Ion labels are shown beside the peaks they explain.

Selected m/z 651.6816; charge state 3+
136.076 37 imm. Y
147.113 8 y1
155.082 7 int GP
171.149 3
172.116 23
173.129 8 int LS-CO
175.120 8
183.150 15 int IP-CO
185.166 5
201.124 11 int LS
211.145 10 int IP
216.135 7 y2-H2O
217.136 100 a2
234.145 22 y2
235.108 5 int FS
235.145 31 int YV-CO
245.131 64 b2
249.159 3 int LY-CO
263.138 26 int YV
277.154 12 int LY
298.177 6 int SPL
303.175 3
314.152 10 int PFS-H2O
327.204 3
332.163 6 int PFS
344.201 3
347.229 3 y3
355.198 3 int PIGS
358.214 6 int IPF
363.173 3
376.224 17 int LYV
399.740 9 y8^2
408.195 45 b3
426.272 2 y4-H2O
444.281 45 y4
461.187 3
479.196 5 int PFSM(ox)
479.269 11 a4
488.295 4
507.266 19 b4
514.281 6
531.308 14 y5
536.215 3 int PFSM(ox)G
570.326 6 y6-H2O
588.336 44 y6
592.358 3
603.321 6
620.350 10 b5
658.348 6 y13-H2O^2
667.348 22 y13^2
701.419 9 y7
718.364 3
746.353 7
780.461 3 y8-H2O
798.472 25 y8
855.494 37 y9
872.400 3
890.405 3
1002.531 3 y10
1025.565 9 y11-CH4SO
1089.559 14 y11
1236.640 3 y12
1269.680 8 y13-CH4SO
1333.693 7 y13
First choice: MLYVIPFSM(ox)GPIGSPLSK
Probability: 99%
Mods: oxidation on M9
Elemental formula: C91H145N19O24S2
Theoretical neutral mass: 1952.0151 Da
Mass error: +4.0 ppm
Share of listed intensity explained: 90%
Species: Dreissena polymorpha
Measured neutral mass: 1952.023 Da

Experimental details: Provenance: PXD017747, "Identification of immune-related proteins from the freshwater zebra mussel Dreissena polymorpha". The sample originates from Dreissena polymorpha. Digestion: trypsin. The instrument used was Q Exactive HF.